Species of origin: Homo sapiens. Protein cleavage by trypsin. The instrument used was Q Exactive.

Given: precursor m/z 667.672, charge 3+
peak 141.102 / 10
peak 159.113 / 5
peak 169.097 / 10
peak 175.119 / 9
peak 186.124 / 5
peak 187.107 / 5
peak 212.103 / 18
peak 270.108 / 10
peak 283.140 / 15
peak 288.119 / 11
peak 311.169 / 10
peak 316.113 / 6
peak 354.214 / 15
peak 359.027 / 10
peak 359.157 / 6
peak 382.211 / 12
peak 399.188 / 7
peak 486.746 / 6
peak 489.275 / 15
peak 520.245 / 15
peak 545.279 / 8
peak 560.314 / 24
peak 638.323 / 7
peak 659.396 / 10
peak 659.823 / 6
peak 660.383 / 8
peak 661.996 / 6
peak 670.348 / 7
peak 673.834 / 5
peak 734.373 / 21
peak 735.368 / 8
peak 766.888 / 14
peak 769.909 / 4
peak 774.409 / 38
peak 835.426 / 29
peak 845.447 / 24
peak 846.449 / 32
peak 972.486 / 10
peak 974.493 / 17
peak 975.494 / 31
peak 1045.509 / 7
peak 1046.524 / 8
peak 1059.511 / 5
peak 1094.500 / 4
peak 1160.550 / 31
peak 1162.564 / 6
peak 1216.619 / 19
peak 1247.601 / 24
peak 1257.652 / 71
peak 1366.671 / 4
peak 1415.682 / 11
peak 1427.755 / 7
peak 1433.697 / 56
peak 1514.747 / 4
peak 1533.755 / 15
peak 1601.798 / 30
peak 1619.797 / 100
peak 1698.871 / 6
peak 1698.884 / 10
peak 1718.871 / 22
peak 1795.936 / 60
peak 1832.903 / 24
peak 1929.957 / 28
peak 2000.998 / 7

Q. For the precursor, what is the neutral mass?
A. Taking the proton mass 1.00728 off the m/z and then multiplying by 3 gives 1999.994 Da.

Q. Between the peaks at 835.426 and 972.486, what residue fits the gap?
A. The match is histidine (H): gap 137.060, residue mass 137.059.

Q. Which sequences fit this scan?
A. APNVSVSVSTSHTTISGGGSR [99%]

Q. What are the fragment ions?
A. {"a2": 141.102, "internal VS-CO": 159.113, "b2": 169.097, "y1": 175.119, "internal VS": 187.107, "internal PN": 212.103, "b3": 283.140, "internal PNV": 311.169, "a4": 354.214, "b4": 382.211, "y10^2": 486.746, "y6": 520.245, "b7-NH3": 638.323, "p-NH3^3": 661.996, "y14^2": 673.834, "y8": 734.373, "y16^2": 766.888, "y9": 835.426, "y10": 972.486, "y11": 1059.511, "y12": 1160.550, "y13": 1247.601, "y15-H2O": 1415.682, "y15": 1433.697, "y16-H2O": 1514.747, "y17-H2O": 1601.798, "y17": 1619.797, "y18": 1718.871, "y19": 1832.903, "y20": 1929.957, "p": 2000.998}

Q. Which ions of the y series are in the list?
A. y1, y6, y8, y9, y10, y11, y12, y13, y14, y15, y16, y17, y18, y19 and y20.

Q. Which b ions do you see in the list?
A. b2, b3 and b4.

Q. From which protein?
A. Keratin, type II cytoskeletal 1 (KRT1, P04264), residues 498 to 518.

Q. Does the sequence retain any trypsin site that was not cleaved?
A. None present.